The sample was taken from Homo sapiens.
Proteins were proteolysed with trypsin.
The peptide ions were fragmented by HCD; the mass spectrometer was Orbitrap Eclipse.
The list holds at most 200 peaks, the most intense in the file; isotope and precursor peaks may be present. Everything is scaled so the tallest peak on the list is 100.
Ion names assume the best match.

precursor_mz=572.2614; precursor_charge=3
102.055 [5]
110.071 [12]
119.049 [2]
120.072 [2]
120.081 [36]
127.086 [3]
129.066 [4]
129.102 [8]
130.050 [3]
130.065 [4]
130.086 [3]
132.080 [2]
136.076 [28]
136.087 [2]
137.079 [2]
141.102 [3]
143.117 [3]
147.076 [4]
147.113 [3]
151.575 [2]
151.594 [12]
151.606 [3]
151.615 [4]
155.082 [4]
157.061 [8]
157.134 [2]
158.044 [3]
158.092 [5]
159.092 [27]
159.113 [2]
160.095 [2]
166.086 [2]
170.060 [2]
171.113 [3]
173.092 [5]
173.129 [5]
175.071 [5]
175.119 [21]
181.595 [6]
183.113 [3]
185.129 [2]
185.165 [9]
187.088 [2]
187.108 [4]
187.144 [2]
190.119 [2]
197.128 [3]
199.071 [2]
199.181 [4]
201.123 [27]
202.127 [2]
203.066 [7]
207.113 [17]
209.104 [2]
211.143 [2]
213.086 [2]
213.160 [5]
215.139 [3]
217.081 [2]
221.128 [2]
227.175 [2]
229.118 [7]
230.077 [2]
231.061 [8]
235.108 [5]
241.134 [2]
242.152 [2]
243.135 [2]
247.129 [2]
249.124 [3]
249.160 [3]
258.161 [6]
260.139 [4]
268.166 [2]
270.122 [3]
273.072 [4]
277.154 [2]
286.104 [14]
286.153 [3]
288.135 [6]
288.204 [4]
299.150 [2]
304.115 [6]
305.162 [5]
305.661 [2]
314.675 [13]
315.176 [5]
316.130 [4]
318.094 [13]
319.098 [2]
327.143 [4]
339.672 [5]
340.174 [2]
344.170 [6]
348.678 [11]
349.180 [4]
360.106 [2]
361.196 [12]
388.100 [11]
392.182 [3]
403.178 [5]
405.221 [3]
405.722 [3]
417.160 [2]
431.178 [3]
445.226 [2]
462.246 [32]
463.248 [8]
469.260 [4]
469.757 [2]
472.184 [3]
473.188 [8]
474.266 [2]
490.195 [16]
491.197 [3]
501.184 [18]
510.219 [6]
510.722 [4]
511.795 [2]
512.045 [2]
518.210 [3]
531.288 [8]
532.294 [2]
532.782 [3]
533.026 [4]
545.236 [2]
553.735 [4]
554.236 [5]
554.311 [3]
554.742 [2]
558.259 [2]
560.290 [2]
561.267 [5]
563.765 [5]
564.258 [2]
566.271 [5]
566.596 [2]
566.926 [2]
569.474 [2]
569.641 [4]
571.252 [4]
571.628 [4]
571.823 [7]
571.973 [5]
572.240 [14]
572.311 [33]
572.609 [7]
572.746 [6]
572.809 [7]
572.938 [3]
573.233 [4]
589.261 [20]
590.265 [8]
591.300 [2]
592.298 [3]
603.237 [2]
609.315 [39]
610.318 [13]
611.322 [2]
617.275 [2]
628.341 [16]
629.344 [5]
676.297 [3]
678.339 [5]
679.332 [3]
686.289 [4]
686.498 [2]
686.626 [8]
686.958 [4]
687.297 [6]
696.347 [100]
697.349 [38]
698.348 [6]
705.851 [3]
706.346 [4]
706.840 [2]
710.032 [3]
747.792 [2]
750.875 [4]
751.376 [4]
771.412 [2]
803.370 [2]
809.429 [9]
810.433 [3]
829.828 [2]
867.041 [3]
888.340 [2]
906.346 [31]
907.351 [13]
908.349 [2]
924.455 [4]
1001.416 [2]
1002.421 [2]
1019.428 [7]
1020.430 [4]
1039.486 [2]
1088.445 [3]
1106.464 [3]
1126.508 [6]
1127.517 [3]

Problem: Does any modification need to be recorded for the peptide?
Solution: No reportable modification.

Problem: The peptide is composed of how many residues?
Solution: The peptide has 14 residues.

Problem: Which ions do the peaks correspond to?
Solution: 175.119 y1 +R, 361.196 y2 +W, 462.246 y3 +T, 609.315 y4 +F, 305.162 y4 2+, 696.347 y5 +S, 348.678 y5 2+, 809.429 y6 +I, 405.221 y6 2+, 924.455 y7 +D, 1039.486 y8 +D, 1126.508 y9 +S, 563.765 y9 2+, 175.071 b2 +SS, 304.115 b3 +E, 490.195 b4 +W, 589.261 b5 +V, 676.297 b6 +S, 906.346 b8 +DD, 1019.428 b9 +I, 1106.464 b10 +S, 158.092 y1-NH3, 344.170 y2-NH3, 445.226 y3-NH3, 591.300 y4-H2O, 678.339 y5-H2O, 339.672 y5-H2O 2+, 157.061 b2-H2O, 286.104 b3-H2O, 472.184 b4-H2O, 888.340 b8-H2O, 1001.416 b9-H2O, 1088.445 b10-H2O, 147.076 a2, 561.267 a5, 159.113 internal VS-CO, 173.129 internal IS-CO, 183.113 internal IS-H2O, 187.108 internal VS, 199.071 internal SE-H2O, 201.123 internal IS, 203.066 internal SD, 207.113 internal SF-CO, 217.081 internal SE, 221.128 internal FT-CO, 229.118 internal DI, 231.061 internal DD, 235.108 internal SF, 249.124 internal FT, 258.161 internal WV-CO, 260.139 internal TW-CO, 270.122 internal TW-H2O, 286.153 internal WV, 288.135 internal TW, 316.130 internal EW, 318.094 internal SDD, 417.160 internal VSDD, 431.178 internal SDDI, 102.055 immonium E, 120.081 immonium F, 159.092 immonium W, 160.095 immonium W isotope, 202.127 internal IS isotope, 305.661 y4 2+ isotope, 319.098 internal SDD isotope, 340.174 y5-H2O 2+ isotope, 349.180 y5 2+ isotope, 405.722 y6 2+ isotope, 463.248 y3 isotope, 491.197 b4 isotope, 590.265 b5 isotope, 610.318 y4 isotope, 611.322 y4 2nd isotope, 697.349 y5 isotope, 698.348 y5 2nd isotope, 810.433 y6 isotope, 907.351 b8 isotope, 908.349 b8 2nd isotope, 1002.421 b9-H2O isotope, 1020.430 b9 isotope, 1127.517 y9 isotope

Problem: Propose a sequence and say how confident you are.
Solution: SSEWVSDDISFTWR
Match confidence: 99%

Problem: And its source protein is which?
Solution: Myelin protein P0 (MPZ, P25189), residues 54 to 67.

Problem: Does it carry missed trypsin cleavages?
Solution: Missed sites: 0.